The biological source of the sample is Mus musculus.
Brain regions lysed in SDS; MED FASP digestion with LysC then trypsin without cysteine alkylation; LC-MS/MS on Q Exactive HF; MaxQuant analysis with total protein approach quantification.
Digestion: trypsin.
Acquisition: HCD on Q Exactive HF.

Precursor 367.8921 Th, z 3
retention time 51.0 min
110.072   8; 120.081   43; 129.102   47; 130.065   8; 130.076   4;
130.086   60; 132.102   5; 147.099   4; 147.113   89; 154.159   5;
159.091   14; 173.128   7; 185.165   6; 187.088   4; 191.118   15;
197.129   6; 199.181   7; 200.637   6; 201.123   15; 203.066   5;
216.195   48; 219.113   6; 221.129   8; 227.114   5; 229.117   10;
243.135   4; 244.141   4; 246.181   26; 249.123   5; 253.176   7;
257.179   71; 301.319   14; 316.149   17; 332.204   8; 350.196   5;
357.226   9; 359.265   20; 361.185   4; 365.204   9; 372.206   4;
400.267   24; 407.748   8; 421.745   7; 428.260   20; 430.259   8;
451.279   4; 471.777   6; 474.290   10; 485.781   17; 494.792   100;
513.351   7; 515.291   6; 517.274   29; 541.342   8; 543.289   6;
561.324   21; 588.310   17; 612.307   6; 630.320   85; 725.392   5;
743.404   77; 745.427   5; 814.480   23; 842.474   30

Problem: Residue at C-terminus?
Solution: Lysine, i.e. K.

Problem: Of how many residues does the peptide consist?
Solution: Length: 10 residues.

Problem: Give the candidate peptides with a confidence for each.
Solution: LSRALSDLVK, very strong

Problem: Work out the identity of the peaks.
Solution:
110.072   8 ?; 120.081   43 ?; 129.102   47 y1-H2O; 130.065   8 ?; 130.076   4 ?;
130.086   60 y1-NH3; 132.102   5 ?; 147.099   4 ?; 147.113   89 y1; 154.159   5 ?;
159.091   14 ?; 173.128   7 a2; 185.165   6 ?; 187.088   4 ?; 191.118   15 ?;
197.129   6 ?; 199.181   7 ?; 200.637   6 ?; 201.123   15 b2; 203.066   5 internal SD;
216.195   48 ?; 219.113   6 ?; 221.129   8 ?; 227.114   5 ?; 229.117   10 internal DL;
243.135   4 ?; 244.141   4 internal SR; 246.181   26 y2; 249.123   5 ?; 253.176   7 ?;
257.179   71 ?; 301.319   14 ?; 316.149   17 internal LSD; 332.204   8 ?; 350.196   5 ?;
357.226   9 b3; 359.265   20 y3; 361.185   4 ?; 365.204   9 ?; 372.206   4 b7++;
400.267   24 a4; 407.748   8 ?; 421.745   7 ?; 428.260   20 b4; 430.259   8 ?;
451.279   4 y8++; 471.777   6 ?; 474.290   10 y4; 485.781   17 ?; 494.792   100 y9++;
513.351   7 a5; 515.291   6 ?; 517.274   29 ?; 541.342   8 b5; 543.289   6 ?;
561.324   21 y5; 588.310   17 ?; 612.307   6 ?; 630.320   85 ?; 725.392   5 b7-H2O;
743.404   77 b7; 745.427   5 ?; 814.480   23 ?; 842.474   30 ?

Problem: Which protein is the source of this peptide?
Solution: 1-phosphatidylinositol 4,5-bisphosphate phosphodiesterase eta-2 (Plch2, A2AP18), residues 703 to 712.

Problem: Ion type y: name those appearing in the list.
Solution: y1, y2, y3, y4, y5, y8 and y9.

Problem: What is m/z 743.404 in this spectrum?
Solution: That's b7 at m/z 743.404, in other words the first 7 residues (LSRALSD), charge 1+.

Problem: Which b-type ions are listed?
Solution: b2, b3, b4, b5 and b7.